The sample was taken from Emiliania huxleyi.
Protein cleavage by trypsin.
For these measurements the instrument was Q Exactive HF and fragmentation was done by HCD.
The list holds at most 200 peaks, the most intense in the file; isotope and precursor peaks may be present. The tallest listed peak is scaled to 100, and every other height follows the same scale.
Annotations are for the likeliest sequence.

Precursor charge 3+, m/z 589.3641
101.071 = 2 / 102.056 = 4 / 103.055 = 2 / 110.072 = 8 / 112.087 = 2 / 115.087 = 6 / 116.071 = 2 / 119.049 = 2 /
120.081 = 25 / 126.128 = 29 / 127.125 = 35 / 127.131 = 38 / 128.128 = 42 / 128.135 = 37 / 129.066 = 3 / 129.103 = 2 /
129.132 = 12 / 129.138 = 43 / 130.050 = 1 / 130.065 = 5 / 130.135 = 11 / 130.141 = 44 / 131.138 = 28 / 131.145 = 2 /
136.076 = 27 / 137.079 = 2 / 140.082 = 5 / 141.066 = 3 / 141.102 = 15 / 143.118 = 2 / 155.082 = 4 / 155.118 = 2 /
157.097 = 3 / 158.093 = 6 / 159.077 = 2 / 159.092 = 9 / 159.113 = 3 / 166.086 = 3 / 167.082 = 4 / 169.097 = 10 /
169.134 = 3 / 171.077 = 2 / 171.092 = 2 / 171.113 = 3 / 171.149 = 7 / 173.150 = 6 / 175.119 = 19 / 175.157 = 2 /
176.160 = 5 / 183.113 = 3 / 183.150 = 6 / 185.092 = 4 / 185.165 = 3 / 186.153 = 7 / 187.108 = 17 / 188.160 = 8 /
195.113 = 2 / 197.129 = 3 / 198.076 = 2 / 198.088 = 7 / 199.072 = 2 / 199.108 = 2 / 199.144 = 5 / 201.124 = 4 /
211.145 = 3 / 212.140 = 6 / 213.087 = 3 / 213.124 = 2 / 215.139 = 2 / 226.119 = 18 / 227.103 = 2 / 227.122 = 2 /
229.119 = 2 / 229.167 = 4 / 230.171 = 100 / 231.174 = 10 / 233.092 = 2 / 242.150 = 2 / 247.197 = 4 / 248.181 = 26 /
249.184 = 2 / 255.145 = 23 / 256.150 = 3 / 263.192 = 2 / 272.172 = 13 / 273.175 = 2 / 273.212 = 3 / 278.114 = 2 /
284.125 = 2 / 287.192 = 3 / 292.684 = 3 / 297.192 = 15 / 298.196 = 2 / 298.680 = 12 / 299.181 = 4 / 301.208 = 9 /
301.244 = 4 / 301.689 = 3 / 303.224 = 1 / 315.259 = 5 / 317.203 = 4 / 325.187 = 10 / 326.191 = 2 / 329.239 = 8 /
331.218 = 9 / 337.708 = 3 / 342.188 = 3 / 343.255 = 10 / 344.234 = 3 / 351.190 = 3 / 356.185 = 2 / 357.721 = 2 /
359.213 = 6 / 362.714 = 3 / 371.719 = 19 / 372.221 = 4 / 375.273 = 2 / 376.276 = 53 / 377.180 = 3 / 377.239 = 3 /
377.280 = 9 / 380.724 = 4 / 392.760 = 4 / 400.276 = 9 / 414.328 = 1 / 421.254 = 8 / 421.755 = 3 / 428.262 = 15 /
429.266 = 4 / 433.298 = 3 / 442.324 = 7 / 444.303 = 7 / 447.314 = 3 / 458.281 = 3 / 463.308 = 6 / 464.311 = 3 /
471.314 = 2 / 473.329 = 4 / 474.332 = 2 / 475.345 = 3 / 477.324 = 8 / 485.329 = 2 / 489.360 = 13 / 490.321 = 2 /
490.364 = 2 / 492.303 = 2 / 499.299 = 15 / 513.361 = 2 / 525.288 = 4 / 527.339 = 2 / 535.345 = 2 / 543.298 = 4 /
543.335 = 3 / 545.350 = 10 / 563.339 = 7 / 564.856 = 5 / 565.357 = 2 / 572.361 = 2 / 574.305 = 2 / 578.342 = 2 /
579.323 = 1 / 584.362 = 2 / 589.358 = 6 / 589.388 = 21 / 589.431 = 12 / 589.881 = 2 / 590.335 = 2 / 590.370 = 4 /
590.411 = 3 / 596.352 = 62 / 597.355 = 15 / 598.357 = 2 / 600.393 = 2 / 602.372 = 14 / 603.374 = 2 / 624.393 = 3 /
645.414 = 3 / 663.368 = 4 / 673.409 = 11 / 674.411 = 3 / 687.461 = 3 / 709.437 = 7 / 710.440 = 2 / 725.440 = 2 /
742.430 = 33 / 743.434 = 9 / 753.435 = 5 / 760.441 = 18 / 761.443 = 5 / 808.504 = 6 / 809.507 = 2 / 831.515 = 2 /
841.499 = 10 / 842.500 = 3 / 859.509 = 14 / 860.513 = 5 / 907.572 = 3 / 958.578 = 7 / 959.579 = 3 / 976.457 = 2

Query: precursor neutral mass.
The calculation (m/z − 1.00728) × 3 returns 1765.070 Da.

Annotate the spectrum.
112.087 is imm. R-NH3 | 126.128 is tag reporter | 127.125 is tag reporter | 127.131 is tag reporter | 128.128 is tag reporter | 128.135 is tag reporter | 129.132 is tag reporter | 129.138 is tag reporter | 130.135 is tag reporter | 130.141 is tag reporter | 131.138 is tag reporter | 131.145 is tag reporter | 158.093 is y1-NH3 | 175.119 is y1 | 226.119 is int(PAG) | 227.122 is int(PAG) iso1 | 230.171 is cleaved tag | 231.174 is cleaved tag iso1 | 255.145 is y2-NH3 | 256.150 is y2-NH3 iso1 | 272.172 is y2 | 273.175 is y2 iso1 | 298.680 is y6 2+ | 299.181 is y6 2+ iso1 | 303.224 is a1 | 325.187 is int(PAGV) | 326.191 is int(PAGV) iso1 | 331.218 is b1 | 428.262 is y4 | 429.266 is y4 iso1 | 444.303 is b2 | 499.299 is y5 | 527.339 is b3-H2O | 545.350 is b3 | 579.323 is y6-NH3 | 584.362 is b4-H2O | 596.352 is y6 | 597.355 is y6 iso1 | 598.357 is y6 iso2 | 602.372 is b4 | 603.374 is b4 iso1 | 645.414 is a5 | 673.409 is b5 | 674.411 is b5 iso1 | 709.437 is y7 | 710.440 is y7 iso1 | 742.430 is b6-H2O | 743.434 is b6-H2O iso1 | 760.441 is b6 | 761.443 is b6 iso1 | 808.504 is y8 | 809.507 is y8 iso1 | 831.515 is a7 | 841.499 is b7-H2O | 842.500 is b7-H2O iso1 | 859.509 is b7 | 860.513 is b7 iso1 | 907.572 is y9 | 958.578 is b8 | 959.579 is b8 iso1

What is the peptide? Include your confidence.
(tmt)-TLTGASVVVIPAGVPR
Posterior probability: 99%
Next best: none